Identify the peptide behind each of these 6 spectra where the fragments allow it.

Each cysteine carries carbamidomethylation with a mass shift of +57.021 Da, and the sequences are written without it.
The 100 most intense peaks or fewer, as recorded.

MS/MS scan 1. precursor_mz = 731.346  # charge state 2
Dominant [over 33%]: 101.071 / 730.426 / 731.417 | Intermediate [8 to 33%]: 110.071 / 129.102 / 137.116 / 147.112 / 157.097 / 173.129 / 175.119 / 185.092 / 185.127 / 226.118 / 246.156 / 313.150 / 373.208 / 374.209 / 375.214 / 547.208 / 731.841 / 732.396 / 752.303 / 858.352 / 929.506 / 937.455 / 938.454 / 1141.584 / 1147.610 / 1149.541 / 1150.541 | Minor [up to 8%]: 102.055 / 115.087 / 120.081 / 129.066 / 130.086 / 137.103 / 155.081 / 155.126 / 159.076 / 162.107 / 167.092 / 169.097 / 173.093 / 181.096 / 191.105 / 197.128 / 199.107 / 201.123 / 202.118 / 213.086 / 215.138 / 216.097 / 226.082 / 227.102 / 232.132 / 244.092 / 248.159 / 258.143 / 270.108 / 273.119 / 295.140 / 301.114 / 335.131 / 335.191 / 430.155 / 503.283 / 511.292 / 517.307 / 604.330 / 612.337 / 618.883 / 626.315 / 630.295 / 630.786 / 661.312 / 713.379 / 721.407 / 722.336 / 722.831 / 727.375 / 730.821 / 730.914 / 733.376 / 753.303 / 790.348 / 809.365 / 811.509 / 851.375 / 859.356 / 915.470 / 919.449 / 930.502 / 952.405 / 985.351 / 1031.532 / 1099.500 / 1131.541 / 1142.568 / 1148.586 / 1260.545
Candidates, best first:
1. SPQPDPVDTPASTK plus a sodium ion in place of a proton (+21.982 Da), site not determined - 0.90
Fragment ions:
- y1 +K, 147.112
- y2 +T, 248.159
- y3 +S, 335.191
- y5 +PA, 503.283
- y6 +T, 604.330
- y9 +PVD, 915.470
- y11 +PD(na), 1149.541
- b2 +SP, 185.092
- b3 +Q, 313.150
- b5 +PD(na), 547.208
- b8 +PVD, 858.352
- y1-H2O, 129.102
- y1-NH3, 130.086
- y11-H2O, 1131.541
- y12-NH3, 1260.545
- y12-H2O 2+, 630.295
- y12-NH3 2+, 630.786
- b3-H2O, 295.140
- a2, 157.097
- parent-H2O 2+, 722.336
- imm(Q), 101.071
- parent-H2O 2+ iso1, 722.831
- b8 iso1, 859.356
- y11 iso1, 1150.541

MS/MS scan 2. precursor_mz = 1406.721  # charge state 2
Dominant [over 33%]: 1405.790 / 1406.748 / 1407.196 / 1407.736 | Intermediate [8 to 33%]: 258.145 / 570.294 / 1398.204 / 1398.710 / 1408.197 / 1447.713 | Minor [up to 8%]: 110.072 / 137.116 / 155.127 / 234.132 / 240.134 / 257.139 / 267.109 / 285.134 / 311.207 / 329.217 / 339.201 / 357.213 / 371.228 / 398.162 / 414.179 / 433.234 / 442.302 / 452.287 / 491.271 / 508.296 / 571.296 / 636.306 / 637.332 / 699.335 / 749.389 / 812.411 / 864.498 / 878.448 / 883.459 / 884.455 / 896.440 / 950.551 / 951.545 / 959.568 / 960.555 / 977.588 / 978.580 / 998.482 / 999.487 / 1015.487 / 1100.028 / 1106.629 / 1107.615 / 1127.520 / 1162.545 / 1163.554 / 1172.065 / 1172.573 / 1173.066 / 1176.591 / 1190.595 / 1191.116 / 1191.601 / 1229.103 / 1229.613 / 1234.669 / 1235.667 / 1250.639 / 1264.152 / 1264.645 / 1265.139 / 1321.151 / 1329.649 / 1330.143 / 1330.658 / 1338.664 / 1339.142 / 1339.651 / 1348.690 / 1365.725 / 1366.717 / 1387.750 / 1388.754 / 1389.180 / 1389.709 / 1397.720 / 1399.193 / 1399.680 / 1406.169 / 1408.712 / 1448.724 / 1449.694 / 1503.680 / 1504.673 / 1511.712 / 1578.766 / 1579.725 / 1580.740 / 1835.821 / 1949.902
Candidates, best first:
1. VGTVIGSNK(+8)LEQMPSK(+8)EDAIEHFMK(+8) - 0.99
Fragment ions:
- y1 +K(+8), 155.127
- y3 +FM, 433.234
- y4 +H, 570.294
- y5 +E, 699.335
- y6 +I, 812.411
- y7 +A, 883.459
- y8 +D, 998.482
- y9 +E, 1127.520
- y12 +PSK(+8), 1447.713
- y13 +M, 1578.766
- y20 2+, 1172.065
- b3 +VGT, 258.145
- b4 +V, 357.213
- b9, 864.498
- b10 +L, 977.588
- b11 +E, 1106.629
- b12 +Q, 1234.669
- b13 +M, 1365.725
- b22 2+, 1190.595
- b23 2+ +F, 1264.152
- b24 2+ +M, 1329.649
- y1-H2O, 137.116
- y20-NH3 2+, 1163.554
- b3-H2O, 240.134
- b4-H2O, 339.201
- b5-H2O, 452.287
- b10-H2O, 959.568
- b10-NH3, 960.555
- b13-NH3, 1348.690
- b24-NH3 2+, 1321.151
- a4, 329.217
- parent-H2O 2+, 1397.720
- parent-NH3 2+, 1398.204
- int HF-CO, 257.139
- int EH, 267.109
- int HF, 285.134
- int GTVI, 371.228
- int EHF, 414.179
- int PSK(+8)EDA, 636.306
- imm(H), 110.072
- y4 iso1, 571.296
- y7 iso1, 884.455
- y8 iso1, 999.487
- y20 2+ iso1, 1172.573
- y20 2+ iso2, 1173.066
- b12 iso1, 1235.667
- b23 2+ iso1, 1264.645
- b23 2+ iso2, 1265.139
- b24 2+ iso1, 1330.143
- b13 iso1, 1366.717
- parent-NH3 2+ iso1, 1398.710
- y12 iso1, 1448.724

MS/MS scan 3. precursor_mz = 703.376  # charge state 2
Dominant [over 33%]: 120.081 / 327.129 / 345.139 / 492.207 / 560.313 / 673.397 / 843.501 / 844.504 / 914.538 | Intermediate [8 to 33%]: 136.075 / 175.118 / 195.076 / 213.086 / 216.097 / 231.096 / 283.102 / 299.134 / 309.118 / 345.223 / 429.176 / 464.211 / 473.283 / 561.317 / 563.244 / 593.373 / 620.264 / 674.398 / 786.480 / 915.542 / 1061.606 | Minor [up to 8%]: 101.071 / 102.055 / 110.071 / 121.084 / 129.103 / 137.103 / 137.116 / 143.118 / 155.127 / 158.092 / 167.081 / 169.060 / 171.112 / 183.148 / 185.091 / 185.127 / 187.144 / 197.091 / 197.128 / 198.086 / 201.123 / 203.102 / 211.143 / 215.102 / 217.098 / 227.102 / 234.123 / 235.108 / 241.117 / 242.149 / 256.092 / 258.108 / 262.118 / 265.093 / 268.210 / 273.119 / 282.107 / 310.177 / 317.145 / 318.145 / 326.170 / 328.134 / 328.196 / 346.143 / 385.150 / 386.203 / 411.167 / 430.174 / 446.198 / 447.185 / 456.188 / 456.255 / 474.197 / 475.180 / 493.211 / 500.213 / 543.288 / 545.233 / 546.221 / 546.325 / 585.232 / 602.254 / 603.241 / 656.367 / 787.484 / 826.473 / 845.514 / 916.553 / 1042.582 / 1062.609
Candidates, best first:
1. (fo)-TTNFAGILSQGLR - 0.70
2. TT(fo)NFAGILSQGLR - 0.15
3. T(fo)TNFAGILSQGLR - 0.05
The peaks do not settle the modification site.
Fragment ions under the best match:
- y1 +R, 175.118
- y3 +GL, 345.223
- y4 +Q, 473.283
- y5 +S, 560.313
- y6 +L, 673.397
- y7 +I, 786.480
- y8 +G, 843.501
- y9 +A, 914.538
- y10 +F, 1061.606
- b2 +(fo)-TT, 231.096
- b3 +N, 345.139
- b4 +F, 492.207
- b5 +A, 563.244
- b6 +G, 620.264
- y1-NH3, 158.092
- y3-NH3, 328.196
- y4-NH3, 456.255
- y5-NH3, 543.288
- y6-NH3, 656.367
- y8-NH3, 826.473
- b2-H2O, 213.086
- b3-H2O, 327.129
- b4-H2O, 474.197
- b4-NH3, 475.180
- b5-H2O, 545.233
- b5-NH3, 546.221
- b6-H2O, 602.254
- b6-NH3, 603.241
- a1, 102.055
- a2, 203.102
- a3, 317.145
- a4, 464.211
- int GI-CO, 143.118
- int GI, 171.112
- int TN-H2O, 198.086
- int LS, 201.123
- int TN, 216.097
- int NF-CO, 234.123
- int AGI, 242.149
- int NF, 262.118
- int SQG, 273.119
- int LSQG, 386.203
- imm(Q), 101.071
- imm(F), 120.081
- imm(F) iso1, 121.084
- int TN iso1, 217.098
- b3-H2O iso1, 328.134
- b3 iso1, 346.143
- b4 iso1, 493.211
- y5 iso1, 561.317
- y6 iso1, 674.398
- y7 iso1, 787.484
- y8 iso1, 844.504
- y8 iso2, 845.514
- y9 iso1, 915.542
- y9 iso2, 916.553
- y10 iso1, 1062.609

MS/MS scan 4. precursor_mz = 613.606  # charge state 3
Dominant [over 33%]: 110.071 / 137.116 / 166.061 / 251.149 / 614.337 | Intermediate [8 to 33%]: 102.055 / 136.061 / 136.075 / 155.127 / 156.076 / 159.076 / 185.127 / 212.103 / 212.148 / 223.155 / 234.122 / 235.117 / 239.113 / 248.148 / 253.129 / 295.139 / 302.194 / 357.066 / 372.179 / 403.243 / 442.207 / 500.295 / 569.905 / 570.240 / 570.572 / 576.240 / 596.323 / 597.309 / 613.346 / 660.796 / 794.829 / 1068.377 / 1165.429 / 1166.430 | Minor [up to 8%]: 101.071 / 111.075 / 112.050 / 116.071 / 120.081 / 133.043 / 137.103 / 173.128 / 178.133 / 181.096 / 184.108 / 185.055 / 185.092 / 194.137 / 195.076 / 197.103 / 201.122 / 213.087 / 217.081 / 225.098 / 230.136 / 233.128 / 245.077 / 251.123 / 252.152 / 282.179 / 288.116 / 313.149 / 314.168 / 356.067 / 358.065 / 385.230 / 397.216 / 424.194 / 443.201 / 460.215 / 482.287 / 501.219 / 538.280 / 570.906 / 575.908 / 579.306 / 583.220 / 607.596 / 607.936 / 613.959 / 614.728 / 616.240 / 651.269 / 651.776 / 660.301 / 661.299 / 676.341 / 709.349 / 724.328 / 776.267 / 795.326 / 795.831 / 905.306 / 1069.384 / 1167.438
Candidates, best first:
1. IHTGEK(+8)PYECDECGK(+8) - 0.99
Fragment ions:
- y1 +K(+8), 155.127
- y2 +G, 212.148
- y3 +C, 372.179
- y4 +E, 501.219
- y5 +D, 616.240
- y6 +C, 776.267
- y7 +E, 905.306
- y8 +Y, 1068.377
- y9 +P, 1165.429
- y9 2+, 583.220
- y10 2+ +K(+8), 651.269
- y13 2+ +TGE, 794.829
- y14 3+ +H, 575.908
- b2 +IH, 251.149
- y1-H2O, 137.116
- y2-H2O, 194.137
- b11-H2O 2+, 660.796
- a2, 223.155
- parent-H2O 3+, 607.596
- int TGE, 288.116
- imm(E), 102.055
- imm(H), 110.071
- imm(C(cam)), 133.043
- imm(Y), 136.075
- imm(H) iso1, 111.075
- b2 iso1, 252.152
- y14 3+ iso1, 576.240
- parent-H2O 3+ iso1, 607.936
- y10 2+ iso1, 651.776
- b11-H2O 2+ iso1, 661.299
- y13 2+ iso1, 795.326
- y13 2+ iso2, 795.831
- y8 iso1, 1069.384
- y9 iso1, 1166.430
- y9 iso2, 1167.438

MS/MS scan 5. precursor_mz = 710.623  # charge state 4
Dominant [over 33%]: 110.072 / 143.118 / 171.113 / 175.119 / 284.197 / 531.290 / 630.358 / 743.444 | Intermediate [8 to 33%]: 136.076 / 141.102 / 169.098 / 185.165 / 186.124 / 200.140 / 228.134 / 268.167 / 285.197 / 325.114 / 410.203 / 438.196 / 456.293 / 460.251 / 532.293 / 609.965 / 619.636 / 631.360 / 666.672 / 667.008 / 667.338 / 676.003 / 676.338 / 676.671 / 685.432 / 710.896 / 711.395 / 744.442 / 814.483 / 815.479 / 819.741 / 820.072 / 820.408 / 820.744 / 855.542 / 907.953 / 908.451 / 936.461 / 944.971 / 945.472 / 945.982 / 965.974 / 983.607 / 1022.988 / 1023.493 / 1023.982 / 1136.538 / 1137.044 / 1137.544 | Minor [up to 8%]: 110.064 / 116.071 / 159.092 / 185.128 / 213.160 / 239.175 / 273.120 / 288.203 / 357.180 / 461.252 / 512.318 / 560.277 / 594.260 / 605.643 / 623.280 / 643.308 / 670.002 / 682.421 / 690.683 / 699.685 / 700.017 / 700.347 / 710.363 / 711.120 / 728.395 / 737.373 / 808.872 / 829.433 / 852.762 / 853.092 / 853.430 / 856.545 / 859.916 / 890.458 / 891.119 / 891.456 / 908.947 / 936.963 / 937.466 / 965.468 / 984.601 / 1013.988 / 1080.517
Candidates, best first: no confident match

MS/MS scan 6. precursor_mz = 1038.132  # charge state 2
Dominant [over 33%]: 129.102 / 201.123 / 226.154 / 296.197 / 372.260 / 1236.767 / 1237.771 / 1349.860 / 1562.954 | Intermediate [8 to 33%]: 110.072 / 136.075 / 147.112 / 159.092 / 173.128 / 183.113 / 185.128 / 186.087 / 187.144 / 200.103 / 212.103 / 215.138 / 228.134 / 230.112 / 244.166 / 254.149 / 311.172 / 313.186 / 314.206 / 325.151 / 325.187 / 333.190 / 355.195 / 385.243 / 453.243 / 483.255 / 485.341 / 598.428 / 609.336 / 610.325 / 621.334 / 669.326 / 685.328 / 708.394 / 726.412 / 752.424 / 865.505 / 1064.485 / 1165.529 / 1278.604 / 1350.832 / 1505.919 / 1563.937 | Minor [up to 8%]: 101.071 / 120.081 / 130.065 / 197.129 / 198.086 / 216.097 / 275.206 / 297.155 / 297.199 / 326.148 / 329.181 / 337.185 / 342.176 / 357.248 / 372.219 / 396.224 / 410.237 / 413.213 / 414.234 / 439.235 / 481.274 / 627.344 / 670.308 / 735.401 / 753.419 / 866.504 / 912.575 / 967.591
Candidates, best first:
1. VTIAQGGVLP(ox)NIQAVLLPKK - 0.50
2. anything else - 0.50
Fragment ions:
- y1 +K, 147.112
- y2 +K, 275.206
- y3 +P, 372.260
- y4 +L, 485.341
- y5 +L, 598.428
- y11, 1236.767
- y12 +L, 1349.860
- y14 +GV, 1505.919
- y15 +G, 1562.954
- b2 +VT, 201.123
- b3 +I, 314.206
- b4 +A, 385.243
- b7 +QGG, 627.344
- b8 +V, 726.412
- y1-H2O, 129.102
- b2-H2O, 183.113
- b3-H2O, 296.197
- b7-H2O, 609.336
- b7-NH3, 610.325
- b8-H2O, 708.394
- a2, 173.128
- a4, 357.248
- int IA, 185.128
- int QG, 186.087
- int TI-CO, 187.144
- int TI-H2O, 197.129
- int AQ, 200.103
- int TI, 215.138
- int PK, 226.154
- int NI, 228.134
- int IAQ, 313.186
- int QGGV, 342.176
- int TIAQ, 414.234
- imm(Q), 101.071
- b3-H2O iso1, 297.199
- y11 iso1, 1237.771

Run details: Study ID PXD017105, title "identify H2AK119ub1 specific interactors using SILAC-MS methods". Taxon: Homo sapiens. Conditions of this sample: strain: HEK293T; material: nuclear extract pull-down; extract: mononucleosome pull-down, in-gel digest; bait: H2AK119ub1 mononucleosome and unmodified H2A mononucleosome mixed. Peptides were generated by digestion with trypsin. Data were collected with HCD fragmentation on Q Exactive.